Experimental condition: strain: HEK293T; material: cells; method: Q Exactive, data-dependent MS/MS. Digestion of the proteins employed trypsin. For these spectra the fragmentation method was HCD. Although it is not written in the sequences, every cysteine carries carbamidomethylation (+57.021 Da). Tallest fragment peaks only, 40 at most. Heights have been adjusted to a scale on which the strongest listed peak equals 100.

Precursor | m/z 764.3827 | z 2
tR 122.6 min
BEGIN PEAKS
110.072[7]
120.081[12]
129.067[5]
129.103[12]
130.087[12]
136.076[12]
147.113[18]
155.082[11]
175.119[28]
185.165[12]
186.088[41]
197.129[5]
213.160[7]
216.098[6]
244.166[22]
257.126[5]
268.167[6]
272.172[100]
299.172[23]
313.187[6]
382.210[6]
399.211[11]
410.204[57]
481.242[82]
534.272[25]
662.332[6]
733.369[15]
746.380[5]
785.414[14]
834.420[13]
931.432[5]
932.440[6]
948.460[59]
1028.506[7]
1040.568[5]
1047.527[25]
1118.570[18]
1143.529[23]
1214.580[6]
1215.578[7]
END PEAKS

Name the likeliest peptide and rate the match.
[-17.0265]-QLGQAVNTAQGCGLK
How sure: 99%

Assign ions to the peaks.
129.103 = y1-H2O, 130.087 = y1-NH3, 147.113 = y1, 186.088 = int(GQ), 197.129 = a2, 216.098 = int(NT), 257.126 = int(GQA), 299.172 = int(LGQ), 382.210 = a4, 410.204 = b4, 481.242 = b5, 534.272 = y5, 662.332 = y6, 733.369 = y7, 834.420 = y8, 931.432 = y9-NH3, 932.440 = y9-NH3 iso1, 948.460 = y9, 1047.527 = y10, 1118.570 = y11

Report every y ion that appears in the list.
y1, y5, y6, y7, y8, y9, y10 and y11.